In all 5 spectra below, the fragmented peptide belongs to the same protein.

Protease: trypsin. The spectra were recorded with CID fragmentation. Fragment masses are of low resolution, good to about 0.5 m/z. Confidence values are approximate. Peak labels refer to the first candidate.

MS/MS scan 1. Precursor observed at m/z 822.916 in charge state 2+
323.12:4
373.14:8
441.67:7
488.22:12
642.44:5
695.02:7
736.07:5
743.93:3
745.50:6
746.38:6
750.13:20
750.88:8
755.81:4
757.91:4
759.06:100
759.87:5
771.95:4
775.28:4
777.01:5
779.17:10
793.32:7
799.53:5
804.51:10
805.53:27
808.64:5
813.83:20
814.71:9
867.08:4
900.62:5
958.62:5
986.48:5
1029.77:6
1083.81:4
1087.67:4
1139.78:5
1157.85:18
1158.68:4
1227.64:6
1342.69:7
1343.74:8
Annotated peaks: y9 900.62, y10 +E 1029.77, y12 +AG 1157.85, b3 +SRE 373.14, b4 +D 488.22, b7 +AGE 745.50, b10 +AAV 986.48, b13 +LGA 1227.64, b14 +D 1342.69, b15²⁺ +R 750.13, y6-NH3 642.44, b8-NH3 799.53, prec-H2O²⁺ 813.83, y12 iso1 1158.68
First choice: SREDAGEAAVLGADRK
Assignment confidence: very high

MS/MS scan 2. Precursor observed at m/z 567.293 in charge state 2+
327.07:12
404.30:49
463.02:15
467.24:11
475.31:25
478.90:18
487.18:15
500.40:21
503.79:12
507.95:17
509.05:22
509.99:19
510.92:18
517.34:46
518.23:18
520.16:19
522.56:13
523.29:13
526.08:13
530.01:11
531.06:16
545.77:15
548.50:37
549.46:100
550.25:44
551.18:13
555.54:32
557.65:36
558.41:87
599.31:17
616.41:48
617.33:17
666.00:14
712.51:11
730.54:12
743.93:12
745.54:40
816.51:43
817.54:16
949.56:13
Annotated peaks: y4 404.30, y5 +L 517.34, y6 +V 616.41, y7 +E 745.54, y8 +A 816.51, b7 730.54, b6-H2O 599.31, prec-H2O²⁺ 558.41, y8 iso1 817.54
First choice: TDTAEVLGATR
Assignment confidence: very high

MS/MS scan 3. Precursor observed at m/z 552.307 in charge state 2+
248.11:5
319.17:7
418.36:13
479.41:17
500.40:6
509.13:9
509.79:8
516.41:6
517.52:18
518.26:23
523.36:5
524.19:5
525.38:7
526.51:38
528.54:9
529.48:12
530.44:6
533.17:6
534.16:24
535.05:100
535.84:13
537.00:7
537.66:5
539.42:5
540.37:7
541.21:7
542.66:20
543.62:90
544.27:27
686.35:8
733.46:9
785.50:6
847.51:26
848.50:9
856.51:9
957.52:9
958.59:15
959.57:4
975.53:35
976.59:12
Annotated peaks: y2 +TK 248.11, y3 +A 319.17, y4 +V 418.36, y7 +SVE 733.46, y8 +N 847.51, y9 +Q 975.53, b6 686.35, b7 +V 785.50, b8 +A 856.51, b9 +T 957.52, y9-NH3 958.59, b5-H2O 539.42, b5-NH3 540.37, b9²⁺ or y9-H2O²⁺ 479.41, prec-H2O²⁺ 543.62, y8 iso1 848.50, y9-NH3 iso1 959.57, y9 iso1 976.59
First choice: KQNSVEVATK
Assignment confidence: very high

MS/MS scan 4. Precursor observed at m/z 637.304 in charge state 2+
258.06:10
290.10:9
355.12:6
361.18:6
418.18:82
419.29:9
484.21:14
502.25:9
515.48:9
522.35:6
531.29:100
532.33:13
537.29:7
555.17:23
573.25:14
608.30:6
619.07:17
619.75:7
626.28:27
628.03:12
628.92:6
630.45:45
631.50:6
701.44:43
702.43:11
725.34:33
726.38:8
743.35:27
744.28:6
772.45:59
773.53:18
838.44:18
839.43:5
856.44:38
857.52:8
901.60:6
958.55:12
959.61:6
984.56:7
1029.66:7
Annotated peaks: y2 +DR 290.10, y3 +A 361.18, y4 +G 418.18, y5 +L 531.29, y6 +V 630.45, y7 +A 701.44, y8 +A 772.45, y9 +E 901.60, y10 +G 958.55, y11 +A 1029.66, y11²⁺ 515.48, b5 502.25, b6 +A 573.25, b8 +AV 743.35, b9 +L 856.44, b11 +GA 984.56, b4-H2O 355.12, b5-H2O 484.21, b6-H2O 555.17, b7-H2O 626.28, b8-H2O 725.34, b9-H2O 838.44, y4 iso1 419.29, y5 iso1 532.33, y6 iso1 631.50, y7 iso1 702.43, b8-H2O iso1 726.38, b8 iso1 744.28, y8 iso1 773.53, b9 iso1 857.52, y10 iso1 959.61
First choice: EDAGEAAVLGADR
Assignment confidence: very high

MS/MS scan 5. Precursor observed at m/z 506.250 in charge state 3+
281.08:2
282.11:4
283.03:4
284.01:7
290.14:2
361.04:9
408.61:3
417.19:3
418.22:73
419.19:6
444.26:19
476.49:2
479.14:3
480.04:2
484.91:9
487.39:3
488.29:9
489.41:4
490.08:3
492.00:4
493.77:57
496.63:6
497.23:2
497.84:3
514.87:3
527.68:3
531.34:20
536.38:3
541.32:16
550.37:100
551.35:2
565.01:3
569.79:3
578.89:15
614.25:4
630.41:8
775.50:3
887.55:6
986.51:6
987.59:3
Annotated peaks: y2 +DR 290.14, y3 +A 361.04, y4 +G 418.22, y5 +L 531.34, y6 +V 630.41, b4 488.29, b9 887.55, b9²⁺ 444.26, b10 +V 986.51, b10²⁺ 493.77, b11²⁺ +L 550.37, b12²⁺ +G 578.89, b13²⁺ +A 614.25, b10-H2O²⁺ 484.91, b5-H2O or b11-H2O²⁺ 541.32, y4 iso1 419.19, b10 iso1 987.59
First choice: SREDAGEAAVLGADR
Assignment confidence: very high

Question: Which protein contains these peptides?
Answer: LPXTG-motif cell wall anchor domain-containing protein (SAMN02745229_03947, A0A1M6FNZ2, Butyrivibrio fibrisolvens).

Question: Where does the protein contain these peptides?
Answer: TDTAEVLGATR (31-41), SREDAGEAAVLGADR (42-56), SREDAGEAAVLGADRK (42-57), EDAGEAAVLGADR (44-56), KQNSVEVATK (57-66).

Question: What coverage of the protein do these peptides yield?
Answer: 15%, that is 36 of 246 residues.